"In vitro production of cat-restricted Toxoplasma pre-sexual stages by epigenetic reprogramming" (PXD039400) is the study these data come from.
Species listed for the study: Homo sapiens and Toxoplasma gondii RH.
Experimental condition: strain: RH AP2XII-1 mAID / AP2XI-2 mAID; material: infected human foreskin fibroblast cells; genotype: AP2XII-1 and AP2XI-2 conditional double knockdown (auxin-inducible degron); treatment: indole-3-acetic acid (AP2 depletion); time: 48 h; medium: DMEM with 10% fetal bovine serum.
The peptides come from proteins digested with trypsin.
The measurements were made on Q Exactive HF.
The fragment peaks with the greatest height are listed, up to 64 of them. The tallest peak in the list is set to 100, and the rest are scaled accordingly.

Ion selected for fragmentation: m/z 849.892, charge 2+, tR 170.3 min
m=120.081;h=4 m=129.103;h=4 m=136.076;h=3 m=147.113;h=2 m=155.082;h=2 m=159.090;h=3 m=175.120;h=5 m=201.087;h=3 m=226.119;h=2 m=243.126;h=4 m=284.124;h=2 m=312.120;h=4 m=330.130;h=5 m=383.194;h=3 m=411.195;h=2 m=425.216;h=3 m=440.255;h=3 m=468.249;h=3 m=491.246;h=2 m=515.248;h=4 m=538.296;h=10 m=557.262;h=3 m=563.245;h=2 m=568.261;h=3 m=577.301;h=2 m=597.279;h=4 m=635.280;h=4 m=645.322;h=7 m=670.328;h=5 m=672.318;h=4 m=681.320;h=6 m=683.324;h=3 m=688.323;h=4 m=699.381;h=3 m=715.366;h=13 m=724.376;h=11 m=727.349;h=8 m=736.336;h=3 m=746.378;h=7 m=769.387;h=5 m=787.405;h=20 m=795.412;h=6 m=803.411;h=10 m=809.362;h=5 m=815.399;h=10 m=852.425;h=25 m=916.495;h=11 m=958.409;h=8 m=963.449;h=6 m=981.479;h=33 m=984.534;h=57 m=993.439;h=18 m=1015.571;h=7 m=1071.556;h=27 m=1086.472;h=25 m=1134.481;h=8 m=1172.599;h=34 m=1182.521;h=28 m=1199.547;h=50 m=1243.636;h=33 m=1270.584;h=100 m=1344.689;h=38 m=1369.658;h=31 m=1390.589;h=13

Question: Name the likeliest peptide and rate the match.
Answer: EAEVAW(+31.99)EGAWLSYR
Reliability: 0.90
Close rivals: -

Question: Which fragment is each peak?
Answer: 175.120: y1, 425.216: y3, 538.296: y4, 724.376: y5, 795.412: y6, 852.425: y7, 981.479: y8, 491.246: y8++, 1199.547: y9, 1270.584: y10, 1369.658: y11, 201.087: b2, 330.130: b3, 1182.521: y9-NH3, 312.120: b3-H2O, 411.195: b4-H2O, 136.076: imm Y, 159.090: imm W

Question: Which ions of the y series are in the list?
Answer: y1, y3, y4, y5, y6, y7, y8, y9, y10 and y11.

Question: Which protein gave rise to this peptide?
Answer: Putative transmembrane protein (BN1205_025590, B6KJ93, Toxoplasma gondii), residues 231 to 244.

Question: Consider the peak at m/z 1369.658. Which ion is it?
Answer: m/z 1369.658 = y11; the last 11 residues (VAWEGAWLSYR), charge 1+.